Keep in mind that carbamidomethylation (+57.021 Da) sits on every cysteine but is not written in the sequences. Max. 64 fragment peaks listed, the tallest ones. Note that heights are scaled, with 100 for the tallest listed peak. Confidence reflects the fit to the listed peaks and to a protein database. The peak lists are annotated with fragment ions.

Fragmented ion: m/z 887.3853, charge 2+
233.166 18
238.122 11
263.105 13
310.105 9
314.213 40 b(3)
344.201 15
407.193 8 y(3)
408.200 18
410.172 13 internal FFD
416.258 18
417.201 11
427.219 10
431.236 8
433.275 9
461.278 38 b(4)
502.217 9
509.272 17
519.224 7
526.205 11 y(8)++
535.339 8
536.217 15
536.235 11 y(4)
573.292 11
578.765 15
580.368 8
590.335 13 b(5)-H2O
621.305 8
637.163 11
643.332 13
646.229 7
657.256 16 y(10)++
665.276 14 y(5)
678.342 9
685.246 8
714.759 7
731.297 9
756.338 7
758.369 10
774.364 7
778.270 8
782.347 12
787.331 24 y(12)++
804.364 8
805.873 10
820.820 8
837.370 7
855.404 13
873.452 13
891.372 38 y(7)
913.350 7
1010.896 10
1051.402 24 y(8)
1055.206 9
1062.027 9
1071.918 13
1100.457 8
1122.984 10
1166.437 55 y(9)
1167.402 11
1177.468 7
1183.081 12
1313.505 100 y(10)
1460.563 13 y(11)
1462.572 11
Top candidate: TVLFFDCPEEEMEK
Match probability: 0.99
Lower-ranked matches: n/a
PTMs: only the fixed ones | Elemental formula: C78H116N16O27S2 | Matched intensity: 45% | Bonds covered: 9 of 13 | Measured neutral mass: 1772.756 Da | Order not fixed by the main ion series: T1-V2, P8-E9, M12-K14

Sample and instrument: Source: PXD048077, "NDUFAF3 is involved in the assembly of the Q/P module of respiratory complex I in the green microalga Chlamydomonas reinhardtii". organism=Chlamydomonas reinhardtii. Sample conditions: material: purified mitochondria; extract: immunoprecipitation eluate. Digestion was done with trypsin. Acquisition was done on Q Exactive.